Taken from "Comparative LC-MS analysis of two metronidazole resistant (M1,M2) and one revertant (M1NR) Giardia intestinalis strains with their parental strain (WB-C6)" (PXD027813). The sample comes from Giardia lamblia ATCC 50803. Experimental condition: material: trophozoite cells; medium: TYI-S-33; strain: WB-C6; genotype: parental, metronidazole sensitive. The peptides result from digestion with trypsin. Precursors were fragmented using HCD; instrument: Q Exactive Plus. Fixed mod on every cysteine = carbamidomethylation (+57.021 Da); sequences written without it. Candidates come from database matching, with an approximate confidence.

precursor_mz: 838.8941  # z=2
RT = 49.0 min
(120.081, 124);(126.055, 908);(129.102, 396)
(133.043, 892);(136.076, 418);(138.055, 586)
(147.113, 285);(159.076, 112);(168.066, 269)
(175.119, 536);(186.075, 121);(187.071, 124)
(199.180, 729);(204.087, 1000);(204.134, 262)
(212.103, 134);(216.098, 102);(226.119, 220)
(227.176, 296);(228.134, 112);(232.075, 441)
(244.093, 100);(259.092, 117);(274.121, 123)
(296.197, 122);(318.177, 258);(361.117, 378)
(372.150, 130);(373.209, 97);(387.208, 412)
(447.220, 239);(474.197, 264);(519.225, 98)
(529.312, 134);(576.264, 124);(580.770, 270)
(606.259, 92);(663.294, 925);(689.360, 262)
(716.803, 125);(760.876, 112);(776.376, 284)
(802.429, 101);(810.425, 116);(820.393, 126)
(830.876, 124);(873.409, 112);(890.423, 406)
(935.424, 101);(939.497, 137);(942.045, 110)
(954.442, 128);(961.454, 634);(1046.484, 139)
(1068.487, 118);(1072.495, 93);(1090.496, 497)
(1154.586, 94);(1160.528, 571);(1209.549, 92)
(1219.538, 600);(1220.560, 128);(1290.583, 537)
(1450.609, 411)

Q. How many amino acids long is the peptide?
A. Residue count: 15.

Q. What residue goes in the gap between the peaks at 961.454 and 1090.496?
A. The difference is 129.042, which corresponds to glutamate (E), residue mass 129.043.

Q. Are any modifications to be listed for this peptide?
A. Negative.

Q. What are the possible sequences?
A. LLCAEEANISEENGK [high]

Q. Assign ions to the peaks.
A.
147.113  y1
204.134  y2
318.177  y3
447.220  y4
576.264  y5
663.294  y6
776.376  y7
890.423  y8
961.454  y9
1090.496  y10
1219.538  y11
1290.583  y12
1450.609  y13
227.176  b2
387.208  b3
129.102  y1-H2O
1072.495  y10-H2O
716.803  y13-H2O 2+
199.180  a2
361.117  int CAE
133.043  imm. C(cam)

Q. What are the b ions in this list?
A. b2 and b3.